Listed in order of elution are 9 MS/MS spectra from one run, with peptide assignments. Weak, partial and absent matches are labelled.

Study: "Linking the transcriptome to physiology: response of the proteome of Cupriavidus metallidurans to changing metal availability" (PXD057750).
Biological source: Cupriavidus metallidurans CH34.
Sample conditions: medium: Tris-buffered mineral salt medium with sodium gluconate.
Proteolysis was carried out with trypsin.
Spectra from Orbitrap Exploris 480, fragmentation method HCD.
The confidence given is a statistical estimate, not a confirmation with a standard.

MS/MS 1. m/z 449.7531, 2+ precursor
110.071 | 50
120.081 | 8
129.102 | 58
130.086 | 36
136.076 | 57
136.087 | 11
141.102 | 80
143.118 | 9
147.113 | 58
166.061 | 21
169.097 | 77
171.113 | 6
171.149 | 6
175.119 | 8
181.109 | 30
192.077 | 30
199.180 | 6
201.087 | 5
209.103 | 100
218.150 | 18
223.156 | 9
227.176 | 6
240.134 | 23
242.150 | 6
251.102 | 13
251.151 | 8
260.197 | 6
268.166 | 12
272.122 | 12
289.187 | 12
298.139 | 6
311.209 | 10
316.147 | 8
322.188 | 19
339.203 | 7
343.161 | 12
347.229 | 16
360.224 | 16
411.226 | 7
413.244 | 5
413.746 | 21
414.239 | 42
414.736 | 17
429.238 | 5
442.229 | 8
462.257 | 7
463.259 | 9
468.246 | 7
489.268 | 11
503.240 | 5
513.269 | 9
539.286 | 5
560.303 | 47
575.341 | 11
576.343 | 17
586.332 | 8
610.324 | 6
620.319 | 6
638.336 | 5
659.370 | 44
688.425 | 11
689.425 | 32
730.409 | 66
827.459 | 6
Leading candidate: APAVAEAAAK
Estimated probability: 0.99
Peak labels: y(1) at 147.113, y(2) at 218.150, y(3) at 289.187, y(4) at 360.224, y(5) at 489.268, y(6) at 560.303, y(7) at 659.370, y(8) at 730.409, y(9) at 827.459, y(9)++ at 414.239, b(2) at 169.097, b(3) at 240.134, b(4) at 339.203, b(6) at 539.286, b(7) at 610.324, y(1)-H2O at 129.102, y(1)-NH3 at 130.086, a(2) at 141.102, a(4) at 311.209, internal AV-CO at 143.118, internal AV at 171.113, internal AE at 201.087, internal AVA at 242.150, internal PAV at 268.166, internal AEA at 272.122, internal AEAA at 343.161, internal PAVAE at 468.246

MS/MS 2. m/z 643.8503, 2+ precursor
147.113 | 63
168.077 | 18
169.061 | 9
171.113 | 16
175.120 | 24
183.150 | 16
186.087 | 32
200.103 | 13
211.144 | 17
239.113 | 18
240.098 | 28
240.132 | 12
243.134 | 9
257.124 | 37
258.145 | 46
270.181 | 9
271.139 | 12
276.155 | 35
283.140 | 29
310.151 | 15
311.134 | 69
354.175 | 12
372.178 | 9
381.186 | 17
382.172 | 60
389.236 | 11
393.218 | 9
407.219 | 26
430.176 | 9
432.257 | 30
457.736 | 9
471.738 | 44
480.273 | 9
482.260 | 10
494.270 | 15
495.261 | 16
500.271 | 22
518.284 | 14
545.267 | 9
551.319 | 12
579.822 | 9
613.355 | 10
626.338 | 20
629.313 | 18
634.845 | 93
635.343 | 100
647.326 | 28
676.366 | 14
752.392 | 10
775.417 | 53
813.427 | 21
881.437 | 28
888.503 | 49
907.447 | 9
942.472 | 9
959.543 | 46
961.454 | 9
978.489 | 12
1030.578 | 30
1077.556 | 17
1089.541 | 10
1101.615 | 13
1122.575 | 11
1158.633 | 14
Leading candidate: QGAAALKEEIEK
Estimated probability: 0.99
Peak labels: y(1) at 147.113, y(2) at 276.155, y(3) at 389.236, y(4) at 518.284, y(5) at 647.326, y(6) at 775.417, y(7) at 888.503, y(8) at 959.543, y(8)++ at 480.273, y(9) at 1030.578, y(10) at 1101.615, y(11) at 1158.633, y(11)++ at 579.822, b(2) at 186.087, b(3) at 257.124, y(2)-H2O at 258.145, y(4)-H2O at 500.271, y(5)-H2O at 629.313, b(2)-H2O at 168.077, b(2)-NH3 at 169.061, b(3)-H2O at 239.113, b(3)-NH3 at 240.098, b(4)-H2O at 310.151, b(4)-NH3 at 311.134, b(5)-H2O at 381.186, b(5)-NH3 at 382.172, b(6)-H2O at 494.270, b(6)-NH3 at 495.261, b(8)-NH3 at 752.392, b(9)-NH3 at 881.437, b(11)-H2O at 1122.575, precursor-H2O++ at 634.845, precursor-NH3++ at 635.343, internal GAA at 200.103, internal EI at 243.134, internal GAAA at 271.139, internal EEI at 372.178

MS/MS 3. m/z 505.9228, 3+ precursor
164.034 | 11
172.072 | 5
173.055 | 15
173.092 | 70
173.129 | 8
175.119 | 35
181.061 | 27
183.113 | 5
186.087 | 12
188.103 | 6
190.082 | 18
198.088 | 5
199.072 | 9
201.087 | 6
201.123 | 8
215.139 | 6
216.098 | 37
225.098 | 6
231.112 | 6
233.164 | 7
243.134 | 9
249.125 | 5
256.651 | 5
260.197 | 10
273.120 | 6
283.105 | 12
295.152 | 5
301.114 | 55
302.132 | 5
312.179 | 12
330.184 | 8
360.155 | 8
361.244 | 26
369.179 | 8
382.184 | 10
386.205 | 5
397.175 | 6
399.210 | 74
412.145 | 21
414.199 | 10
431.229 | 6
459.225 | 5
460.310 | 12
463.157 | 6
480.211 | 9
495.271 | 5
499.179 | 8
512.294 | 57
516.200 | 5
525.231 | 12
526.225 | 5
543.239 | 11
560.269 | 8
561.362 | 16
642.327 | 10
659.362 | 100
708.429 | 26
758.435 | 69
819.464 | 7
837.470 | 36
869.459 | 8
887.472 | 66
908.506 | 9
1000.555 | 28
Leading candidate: SQN[+0.9840]GQLEVFISHR
Estimated probability: 0.90
Peak labels: y(1) at 175.119, y(2) at 312.179, y(3) at 399.210, y(4) at 512.294, y(4)++ at 256.651, y(5) at 659.362, y(5)++ at 330.184, y(6) at 758.435, y(7) at 887.472, y(8) at 1000.555, b(2) at 216.098, b(5) at 516.200, y(2)-NH3 at 295.152, y(3)-NH3 at 382.184, y(4)-NH3 at 495.271, y(7)-H2O at 869.459, b(2)-H2O at 198.088, b(2)-NH3 at 199.072, b(5)-NH3 at 499.179, a(2) at 188.103, internal N[+0.9840]G at 173.055, internal IS-CO at 173.129, internal IS-H2O at 183.113, internal GQ at 186.087, internal IS at 201.123, internal LE-CO at 215.139, internal SH at 225.098, internal LE at 243.134, internal QN[+0.9840]G at 301.114, internal N[+0.9840]GQL at 414.199

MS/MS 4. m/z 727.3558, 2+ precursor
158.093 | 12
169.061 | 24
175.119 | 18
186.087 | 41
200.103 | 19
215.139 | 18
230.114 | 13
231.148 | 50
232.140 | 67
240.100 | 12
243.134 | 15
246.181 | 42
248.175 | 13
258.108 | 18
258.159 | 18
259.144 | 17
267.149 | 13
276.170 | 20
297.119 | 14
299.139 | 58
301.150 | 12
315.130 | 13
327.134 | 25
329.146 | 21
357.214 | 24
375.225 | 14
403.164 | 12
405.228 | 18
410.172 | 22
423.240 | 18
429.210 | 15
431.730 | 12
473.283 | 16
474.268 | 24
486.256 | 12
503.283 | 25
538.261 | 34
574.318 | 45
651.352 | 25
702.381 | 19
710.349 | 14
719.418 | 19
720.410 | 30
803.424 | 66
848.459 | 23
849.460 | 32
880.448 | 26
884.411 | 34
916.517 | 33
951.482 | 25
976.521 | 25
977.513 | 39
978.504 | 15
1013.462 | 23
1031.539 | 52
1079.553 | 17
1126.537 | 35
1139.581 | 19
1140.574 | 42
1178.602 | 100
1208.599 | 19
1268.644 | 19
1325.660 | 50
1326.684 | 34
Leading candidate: GQQYQEFVLQ[+0.9840]GR
Estimated probability: 0.50
Lower-ranked matches: GQQYQ[+0.9840]EFVLQGR [0.35]; GQQ[+0.9840]YQEFVLQGR [0.15]
The fragments leave the site open.
Peak labels, taking the likeliest candidate: y(1) at 175.119, y(2) at 232.140, y(4) at 474.268, y(6) at 720.410, y(7) at 849.460, y(8) at 977.513, y(9) at 1140.574, y(10) at 1268.644, b(2) at 186.087, b(2)-NH3 at 169.061, b(3)-NH3 at 297.119, a(2) at 158.093

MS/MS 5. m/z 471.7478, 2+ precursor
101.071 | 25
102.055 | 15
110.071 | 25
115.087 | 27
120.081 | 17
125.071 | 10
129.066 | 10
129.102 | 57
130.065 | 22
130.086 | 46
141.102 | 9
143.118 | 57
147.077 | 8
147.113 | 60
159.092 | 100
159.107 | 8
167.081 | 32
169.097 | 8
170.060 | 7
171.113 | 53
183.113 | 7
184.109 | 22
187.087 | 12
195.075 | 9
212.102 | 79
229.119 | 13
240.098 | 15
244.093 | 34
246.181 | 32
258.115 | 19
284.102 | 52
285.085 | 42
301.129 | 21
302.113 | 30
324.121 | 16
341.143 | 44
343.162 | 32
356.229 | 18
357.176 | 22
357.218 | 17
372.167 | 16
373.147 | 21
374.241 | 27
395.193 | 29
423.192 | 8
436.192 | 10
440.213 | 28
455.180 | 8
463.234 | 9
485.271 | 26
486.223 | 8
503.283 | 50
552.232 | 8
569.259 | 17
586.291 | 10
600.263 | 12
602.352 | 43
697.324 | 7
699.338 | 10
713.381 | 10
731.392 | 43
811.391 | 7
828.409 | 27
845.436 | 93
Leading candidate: PNEVEQVK
Estimated probability: 0.99
Peak labels: y(1) at 147.113, y(2) at 246.181, y(3) at 374.241, y(4) at 503.283, y(5) at 602.352, y(6) at 731.392, y(7) at 845.436, b(2) at 212.102, b(3) at 341.143, b(4) at 440.213, b(5) at 569.259, b(6) at 697.324, y(1)-H2O at 129.102, y(1)-NH3 at 130.086, y(3)-H2O at 356.229, y(3)-NH3 at 357.218, y(4)-H2O at 485.271, y(6)-H2O at 713.381, y(7)-NH3 at 828.409, b(2)-NH3 at 195.075, b(3)-NH3 at 324.121, b(4)-NH3 at 423.192, b(5)-NH3 at 552.232, a(2) at 184.109, precursor-NH3++ at 463.234, internal EV at 229.119, internal NE at 244.093, internal NEV at 343.162, internal VEQ at 357.176, internal EVEQ at 486.223, imm. Q at 101.071, imm. E at 102.055

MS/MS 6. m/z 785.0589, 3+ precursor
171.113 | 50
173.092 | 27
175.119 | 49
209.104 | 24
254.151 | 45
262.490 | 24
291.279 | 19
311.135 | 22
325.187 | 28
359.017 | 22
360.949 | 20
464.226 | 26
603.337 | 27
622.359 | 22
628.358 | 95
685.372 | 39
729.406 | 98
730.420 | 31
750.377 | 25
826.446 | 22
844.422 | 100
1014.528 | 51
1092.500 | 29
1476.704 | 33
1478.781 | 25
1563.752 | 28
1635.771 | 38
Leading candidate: GLTAAPAHASPDYSGLDTPAVWR
Estimated probability: 0.90
Peak labels: y(1) at 175.119, y(5) at 628.358, y(6) at 729.406, y(7) at 844.422, y(9) at 1014.528, y(13) at 1476.704, y(14) at 1563.752, b(2) at 171.113, b(3)-H2O at 254.151, b(4)-H2O at 325.187, internal TA at 173.092, internal AH at 209.104, internal PAHAS at 464.226

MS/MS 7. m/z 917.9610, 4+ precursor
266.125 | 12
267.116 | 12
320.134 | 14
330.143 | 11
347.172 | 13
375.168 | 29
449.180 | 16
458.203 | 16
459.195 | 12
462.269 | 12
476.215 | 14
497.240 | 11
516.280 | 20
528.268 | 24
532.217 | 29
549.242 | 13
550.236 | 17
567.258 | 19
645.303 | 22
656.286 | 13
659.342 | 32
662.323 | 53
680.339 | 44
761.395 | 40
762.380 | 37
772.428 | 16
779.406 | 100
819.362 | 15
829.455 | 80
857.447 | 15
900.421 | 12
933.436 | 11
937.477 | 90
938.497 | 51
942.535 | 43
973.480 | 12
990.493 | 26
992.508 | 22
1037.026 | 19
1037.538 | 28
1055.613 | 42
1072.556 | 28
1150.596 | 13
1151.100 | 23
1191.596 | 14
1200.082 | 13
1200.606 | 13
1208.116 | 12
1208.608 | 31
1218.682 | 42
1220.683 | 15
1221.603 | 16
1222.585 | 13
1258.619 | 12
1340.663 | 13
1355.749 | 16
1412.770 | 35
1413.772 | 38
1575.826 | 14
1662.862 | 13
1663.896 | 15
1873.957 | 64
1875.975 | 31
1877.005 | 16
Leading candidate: QHAETIVPNYTN[+0.9840]GVAAQPNSYGHYLLGINAGLER
Estimated probability: 0.60
Lower-ranked matches: QHAETIVPNYTNGVAAQPNSYGHYLLGINAGLER with an M+1 precursor [0.30]
The 1 Da shift has two readings: isotope or deamidation.
Peak labels, taking the likeliest candidate: y(6) at 659.342, y(7) at 772.428, y(8) at 829.455, y(9) at 942.535, y(10) at 1055.613, y(11) at 1218.682, y(12) at 1355.749, y(13) at 1412.770, y(14) at 1575.826, y(15) at 1662.862, y(17) at 1873.957, y(17)++ at 937.477, y(19)++ at 1037.026, y(20)++ at 1072.556, y(22)++ at 1150.596, y(23)++ at 1208.116, y(24)++ at 1258.619, b(2) at 266.125, b(5) at 567.258, b(6) at 680.339, b(7) at 779.406, b(9) at 990.493, y(5)-NH3 at 528.268, y(18)-H2O++ at 992.508, b(3)-NH3 at 320.134, b(4)-NH3 at 449.180, b(5)-H2O at 549.242, b(5)-NH3 at 550.236, b(6)-H2O at 662.323, b(7)-H2O at 761.395, b(7)-NH3 at 762.380, b(9)-NH3 at 973.480, internal PNY at 375.168, internal PNYT at 476.215, y(22)++ isotope at 1151.100, y(23)++ isotope at 1208.608, y(13) isotope at 1413.772

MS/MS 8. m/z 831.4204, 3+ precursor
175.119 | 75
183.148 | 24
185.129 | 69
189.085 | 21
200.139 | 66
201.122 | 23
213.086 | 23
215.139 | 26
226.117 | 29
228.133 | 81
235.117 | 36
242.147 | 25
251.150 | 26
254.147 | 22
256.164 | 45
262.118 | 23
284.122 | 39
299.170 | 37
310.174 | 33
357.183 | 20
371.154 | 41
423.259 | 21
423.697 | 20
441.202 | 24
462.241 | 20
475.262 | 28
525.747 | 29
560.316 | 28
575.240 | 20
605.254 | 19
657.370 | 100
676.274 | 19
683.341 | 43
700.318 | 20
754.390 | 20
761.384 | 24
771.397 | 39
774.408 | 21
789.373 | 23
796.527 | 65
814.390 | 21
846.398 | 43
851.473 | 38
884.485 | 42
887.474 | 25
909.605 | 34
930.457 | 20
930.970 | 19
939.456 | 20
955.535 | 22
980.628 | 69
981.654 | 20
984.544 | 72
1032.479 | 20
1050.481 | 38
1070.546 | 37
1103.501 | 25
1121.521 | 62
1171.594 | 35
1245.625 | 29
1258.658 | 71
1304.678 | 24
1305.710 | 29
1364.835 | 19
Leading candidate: APADGYTIGFGAISTN[+0.9840]ALNPHIYK
Estimated probability: 0.95
Peak labels: y(2) at 310.174, y(3) at 423.259, y(4) at 560.316, y(5) at 657.370, y(6) at 771.397, y(7) at 884.485, y(8) at 955.535, y(9) at 1070.546, y(10) at 1171.594, y(11) at 1258.658, b(6) at 575.240, b(8) at 789.373, b(9) at 846.398, b(11) at 1050.481, b(12) at 1121.521, y(6)-NH3 at 754.390, b(11)-H2O at 1032.479, b(12)-H2O at 1103.501, internal GAI at 242.147, internal GFG at 262.118, internal PAD at 284.122, internal ALN at 299.170, internal LNPH at 462.241, internal PADGYT at 605.254

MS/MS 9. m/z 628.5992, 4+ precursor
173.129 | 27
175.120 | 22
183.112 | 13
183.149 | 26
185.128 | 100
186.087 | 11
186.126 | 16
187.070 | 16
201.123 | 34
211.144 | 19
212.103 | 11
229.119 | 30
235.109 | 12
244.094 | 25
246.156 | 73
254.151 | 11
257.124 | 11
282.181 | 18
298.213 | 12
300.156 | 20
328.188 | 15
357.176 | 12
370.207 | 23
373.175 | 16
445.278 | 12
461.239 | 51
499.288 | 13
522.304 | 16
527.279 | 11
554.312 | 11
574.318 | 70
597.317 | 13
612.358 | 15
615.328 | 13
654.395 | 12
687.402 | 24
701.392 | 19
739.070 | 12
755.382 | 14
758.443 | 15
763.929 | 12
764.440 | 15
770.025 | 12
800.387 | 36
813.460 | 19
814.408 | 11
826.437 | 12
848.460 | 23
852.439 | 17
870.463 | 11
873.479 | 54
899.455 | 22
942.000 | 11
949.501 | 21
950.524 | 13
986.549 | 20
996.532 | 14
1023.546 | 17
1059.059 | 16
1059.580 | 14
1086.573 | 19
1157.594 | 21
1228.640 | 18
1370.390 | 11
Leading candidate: LALPAYEQVLK[+57.0215]AAHTFNLLDAR
Estimated probability: 0.75
Peak labels: y(1) at 175.120, y(2) at 246.156, y(6) at 701.392, y(7) at 848.460, y(8) at 949.501, y(9) at 1086.573, y(10) at 1157.594, y(11) at 1228.640, y(13)++ at 763.929, y(14)++ at 813.460, y(16)++ at 942.000, y(17)++ at 1023.546, y(18)++ at 1059.059, b(2) at 185.128, b(3) at 298.213, internal ALP at 282.181, internal LDA at 300.156, internal EQV at 357.176